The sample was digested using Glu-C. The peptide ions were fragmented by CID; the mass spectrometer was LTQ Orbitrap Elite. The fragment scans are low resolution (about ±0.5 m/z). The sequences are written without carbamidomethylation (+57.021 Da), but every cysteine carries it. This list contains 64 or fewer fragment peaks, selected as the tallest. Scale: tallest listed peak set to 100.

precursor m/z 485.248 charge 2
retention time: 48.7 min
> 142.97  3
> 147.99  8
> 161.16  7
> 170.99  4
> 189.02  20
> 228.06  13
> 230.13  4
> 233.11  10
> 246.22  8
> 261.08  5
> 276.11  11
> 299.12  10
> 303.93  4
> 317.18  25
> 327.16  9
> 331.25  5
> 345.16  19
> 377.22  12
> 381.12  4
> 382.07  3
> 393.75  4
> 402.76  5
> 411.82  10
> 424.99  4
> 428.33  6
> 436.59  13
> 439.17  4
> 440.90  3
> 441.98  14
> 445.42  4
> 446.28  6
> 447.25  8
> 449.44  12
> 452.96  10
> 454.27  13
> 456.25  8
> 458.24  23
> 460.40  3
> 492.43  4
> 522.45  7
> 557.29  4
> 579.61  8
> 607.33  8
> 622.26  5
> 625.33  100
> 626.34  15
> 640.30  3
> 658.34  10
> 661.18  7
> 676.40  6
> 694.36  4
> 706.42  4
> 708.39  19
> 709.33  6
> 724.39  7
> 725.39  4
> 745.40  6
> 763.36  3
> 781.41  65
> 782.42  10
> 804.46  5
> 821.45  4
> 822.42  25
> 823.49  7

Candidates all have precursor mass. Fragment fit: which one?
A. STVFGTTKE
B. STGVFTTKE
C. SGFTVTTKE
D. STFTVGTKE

Chosen: B (STGVFTTKE).

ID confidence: 99%
Ion assignments:
147.99 → y1 +E
276.11 → y2 +K
377.22 → y3 +T
625.33 → y5 +FT
724.39 → y6 +V
781.41 → y7 +G
441.98 → y8 2+ +T
189.02 → b2 +ST
246.22 → b3 +G
345.16 → b4 +V
694.36 → b7 +FTT
822.42 → b8 +K
411.82 → b8 2+
607.33 → y5-H2O
706.42 → y6-H2O
763.36 → y7-H2O
170.99 → b2-H2O
228.06 → b3-H2O
327.16 → b4-H2O
676.40 → b7-H2O
804.46 → b8-H2O
161.16 → a2
317.18 → a4
626.34 → y5 13C
725.39 → y6 13C
782.42 → y7 13C
823.49 → b8 13C